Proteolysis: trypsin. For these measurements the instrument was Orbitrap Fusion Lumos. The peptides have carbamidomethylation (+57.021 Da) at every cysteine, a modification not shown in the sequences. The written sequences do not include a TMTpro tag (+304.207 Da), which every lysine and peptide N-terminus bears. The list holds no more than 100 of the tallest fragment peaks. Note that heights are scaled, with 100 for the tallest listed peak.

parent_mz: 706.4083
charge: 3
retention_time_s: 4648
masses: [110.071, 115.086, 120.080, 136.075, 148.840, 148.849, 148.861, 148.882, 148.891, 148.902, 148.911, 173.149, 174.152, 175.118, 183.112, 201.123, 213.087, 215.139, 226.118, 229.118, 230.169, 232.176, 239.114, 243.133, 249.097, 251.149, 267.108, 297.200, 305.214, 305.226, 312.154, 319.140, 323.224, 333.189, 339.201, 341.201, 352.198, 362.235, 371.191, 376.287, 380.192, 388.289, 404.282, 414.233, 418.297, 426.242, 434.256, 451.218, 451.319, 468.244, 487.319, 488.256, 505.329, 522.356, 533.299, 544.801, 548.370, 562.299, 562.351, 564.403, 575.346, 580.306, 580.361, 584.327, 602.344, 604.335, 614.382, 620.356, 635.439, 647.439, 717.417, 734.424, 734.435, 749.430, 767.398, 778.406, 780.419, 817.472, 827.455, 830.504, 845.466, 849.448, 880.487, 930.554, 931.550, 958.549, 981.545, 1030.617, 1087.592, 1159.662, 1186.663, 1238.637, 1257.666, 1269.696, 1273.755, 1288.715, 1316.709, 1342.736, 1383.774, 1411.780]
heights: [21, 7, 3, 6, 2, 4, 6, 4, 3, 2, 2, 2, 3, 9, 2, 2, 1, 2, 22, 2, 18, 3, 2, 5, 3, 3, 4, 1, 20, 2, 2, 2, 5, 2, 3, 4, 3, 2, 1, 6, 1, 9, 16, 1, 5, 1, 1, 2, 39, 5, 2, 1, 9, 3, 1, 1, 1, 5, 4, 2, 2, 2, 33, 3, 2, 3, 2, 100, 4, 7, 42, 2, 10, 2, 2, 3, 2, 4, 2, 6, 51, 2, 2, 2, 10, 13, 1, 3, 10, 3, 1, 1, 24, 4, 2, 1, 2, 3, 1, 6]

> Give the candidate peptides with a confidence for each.
VTDPQLEVTLHEK
How sure: 99%

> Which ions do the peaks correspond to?
110.071 (immonium H); 183.112 (internal VT-H2O); 201.123 (internal VT); 213.087 (internal DP); 215.139 (internal TL); 226.118 (internal PQ); 229.118 (internal EV); 239.114 (internal HE-CO); 243.133 (internal LE); 249.097 (internal HE-H2O); 251.149 (internal LH); 267.108 (internal HE); 305.214 (whole tag); 339.201 (internal PQL); 352.198 (internal TLH); 371.191 (internal QLE); 376.287 (a(1)); 380.192 (internal LHE); 404.282 (b(1)); 451.319 (y(1)); 468.244 (internal PQLE); 487.319 (b(2)-H2O); 505.329 (b(2)); 562.351 (y(2)-H2O); 580.361 (y(2)); 602.344 (b(3)-H2O); 620.356 (b(3)); 749.430 (y(10)++); 817.472 (a(5)); 827.455 (b(5)-H2O); 830.504 (y(4)); 845.466 (b(5)); 930.554 (a(6)); 931.550 (y(5)); 958.549 (b(6)); 1030.617 (y(6)); 1087.592 (b(7)); 1159.662 (y(7)); 1186.663 (b(8)); 1269.696 (b(9)-H2O); 1383.774 (b(10)-NH3)

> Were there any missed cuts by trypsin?
There are none.

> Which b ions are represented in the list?
b1, b2, b3, b5, b6, b7 and b8.

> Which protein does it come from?
Platelet-derived growth factor receptor beta (Pdgfrb, P05622), residues 150 to 162.

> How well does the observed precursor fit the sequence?
The mass error is +0.3 ppm, as the calculated m/z is 706.4081.